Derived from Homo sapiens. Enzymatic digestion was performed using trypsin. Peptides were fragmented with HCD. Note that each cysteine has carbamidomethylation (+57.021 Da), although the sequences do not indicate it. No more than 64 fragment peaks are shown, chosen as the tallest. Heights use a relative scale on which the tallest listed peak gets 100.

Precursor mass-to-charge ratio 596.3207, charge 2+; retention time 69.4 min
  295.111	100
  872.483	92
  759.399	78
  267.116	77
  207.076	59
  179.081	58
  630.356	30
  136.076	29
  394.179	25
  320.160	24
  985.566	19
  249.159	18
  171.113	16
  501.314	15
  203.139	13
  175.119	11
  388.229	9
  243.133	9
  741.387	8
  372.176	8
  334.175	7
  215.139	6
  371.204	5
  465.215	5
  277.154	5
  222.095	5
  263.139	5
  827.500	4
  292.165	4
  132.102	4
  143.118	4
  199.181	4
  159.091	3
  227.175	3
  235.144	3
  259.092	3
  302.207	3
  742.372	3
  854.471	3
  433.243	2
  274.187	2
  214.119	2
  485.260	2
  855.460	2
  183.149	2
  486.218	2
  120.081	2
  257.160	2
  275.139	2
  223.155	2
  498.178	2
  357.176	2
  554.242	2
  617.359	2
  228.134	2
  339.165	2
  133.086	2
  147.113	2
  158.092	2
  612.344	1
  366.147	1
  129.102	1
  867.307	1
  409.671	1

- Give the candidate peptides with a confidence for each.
  [+43.0058]-YIIEELNVR
Confidence in the match: 99%

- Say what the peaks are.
  872.483: y7+, 759.399: y6+, 207.076: b1+, 179.081: a1+, 630.356: y5+, 136.076: imm Y, 320.160: b2+, 985.566: y8+, 501.314: y4+, 175.119: y1+, 388.229: y3+, 243.133: IE internal, 741.387: y6-H2O+, 372.176: IEE internal, 215.139: IE-CO internal, 371.204: y3-NH3+, 292.165: a2+, 199.181: II-CO internal, 227.175: II internal, 259.092: EE internal, 742.372: y6-NH3+, 854.471: y7-H2O+, 433.243: b3+, 274.187: y2+, 214.119: NV internal, 485.260: IIEE internal, 855.460: y7-NH3+, 486.218: EELN internal, 257.160: y2-NH3+, 357.176: ELN internal, 228.134: LN internal, 339.165: ELN-H2O internal, 158.092: y1-NH3+, 612.344: y5-H2O+

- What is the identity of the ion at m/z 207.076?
  The annotation at m/z 207.076 is b1+, which stands for the first residue (Y), charge 1+.

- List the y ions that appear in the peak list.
  y1, y2, y3, y4, y5, y6, y7 and y8.